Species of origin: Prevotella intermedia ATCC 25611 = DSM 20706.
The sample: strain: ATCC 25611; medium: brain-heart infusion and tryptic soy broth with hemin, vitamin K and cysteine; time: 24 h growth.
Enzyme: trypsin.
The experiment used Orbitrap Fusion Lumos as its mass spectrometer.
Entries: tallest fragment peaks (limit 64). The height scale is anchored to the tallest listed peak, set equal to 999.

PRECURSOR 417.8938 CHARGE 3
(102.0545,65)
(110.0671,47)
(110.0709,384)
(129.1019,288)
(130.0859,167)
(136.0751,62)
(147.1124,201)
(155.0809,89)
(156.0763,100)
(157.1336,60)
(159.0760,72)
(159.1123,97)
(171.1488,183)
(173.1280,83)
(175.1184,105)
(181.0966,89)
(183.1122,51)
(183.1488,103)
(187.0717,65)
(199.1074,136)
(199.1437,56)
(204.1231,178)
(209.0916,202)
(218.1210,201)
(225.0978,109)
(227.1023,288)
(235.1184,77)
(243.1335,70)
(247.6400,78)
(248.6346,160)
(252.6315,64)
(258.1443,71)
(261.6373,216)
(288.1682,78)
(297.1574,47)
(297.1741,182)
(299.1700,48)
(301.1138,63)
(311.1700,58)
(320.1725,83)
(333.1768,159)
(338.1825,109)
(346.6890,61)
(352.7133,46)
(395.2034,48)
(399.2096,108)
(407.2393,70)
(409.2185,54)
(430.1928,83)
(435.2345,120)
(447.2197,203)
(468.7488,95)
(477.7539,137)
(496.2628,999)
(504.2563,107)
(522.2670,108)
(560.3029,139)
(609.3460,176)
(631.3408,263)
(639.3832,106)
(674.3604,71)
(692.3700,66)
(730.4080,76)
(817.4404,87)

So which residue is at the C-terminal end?
That is lysine (K).

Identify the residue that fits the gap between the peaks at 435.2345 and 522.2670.
Measured gap 87.0325 versus residue mass 87.0320: a match to serine (S).

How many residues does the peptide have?
Peptide length = 12 residues.

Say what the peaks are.
  147.1124 y1
  333.1768 y3
  447.2197 y4
  560.3029 y5
  631.3408 y6
  730.4080 y7
  817.4404 y8
  477.7539 y9(2+)
  435.2345 b4
  218.1210 b4(2+)
  522.2670 b5
  261.6373 b5(2+)
  311.1700 b6(2+)
  692.3700 b7
  346.6890 b7(2+)
  129.1019 y1-H2O
  130.0859 y1-NH3
  258.1443 y2-H2O
  430.1928 y4-NH3
  468.7488 y9-H2O(2+)
  504.2563 b5-H2O
  252.6315 b5-H2O(2+)
  674.3604 b7-H2O
  407.2393 a4
  299.1700 internal ALN
  301.1138 internal NGE
  320.1725 internal SIH-H2O
  338.1825 internal SIH
  395.2034 internal HSVA
  102.0545 Imm-E
  110.0709 Imm-H

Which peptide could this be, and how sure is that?
PSIHSVALNGEK
Certainty: very high, 99%